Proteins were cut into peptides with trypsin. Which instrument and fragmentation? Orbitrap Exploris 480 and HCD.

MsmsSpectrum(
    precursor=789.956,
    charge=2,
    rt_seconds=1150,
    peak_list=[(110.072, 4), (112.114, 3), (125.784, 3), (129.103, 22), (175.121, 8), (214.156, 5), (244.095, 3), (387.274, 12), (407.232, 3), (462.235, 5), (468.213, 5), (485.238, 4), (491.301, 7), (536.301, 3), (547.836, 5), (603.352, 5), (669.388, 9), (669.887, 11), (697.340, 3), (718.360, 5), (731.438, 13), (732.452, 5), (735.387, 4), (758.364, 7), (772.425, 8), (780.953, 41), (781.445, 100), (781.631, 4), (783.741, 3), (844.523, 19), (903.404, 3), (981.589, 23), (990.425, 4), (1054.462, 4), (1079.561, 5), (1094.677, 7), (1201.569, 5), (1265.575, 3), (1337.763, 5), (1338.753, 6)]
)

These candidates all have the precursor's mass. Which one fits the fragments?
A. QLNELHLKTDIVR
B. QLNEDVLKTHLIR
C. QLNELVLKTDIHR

Chosen: A (QLNELHLKTDIVR).

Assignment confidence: 99%
Identified fragments: 781.445 [p-NH3^2]; 780.953 [p-H2O^2]; 981.589 [y8]; 844.523 [y7]; 731.438 [y6]; 387.274 [y3]; 669.887 [y11^2 M+1]; 669.388 [y11^2]; 175.121 [y1]; 491.301 [y8^2]; 1094.677 [y9]; 603.352 [y5]; 468.213 [b4-NH3]; 547.836 [y9^2]; 718.360 [b6-NH3]; 1337.763 [y11]; 214.156 [a2]; 110.072 [immonium H]; 485.238 [b4]; 735.387 [b6]; 244.095 [internal NE]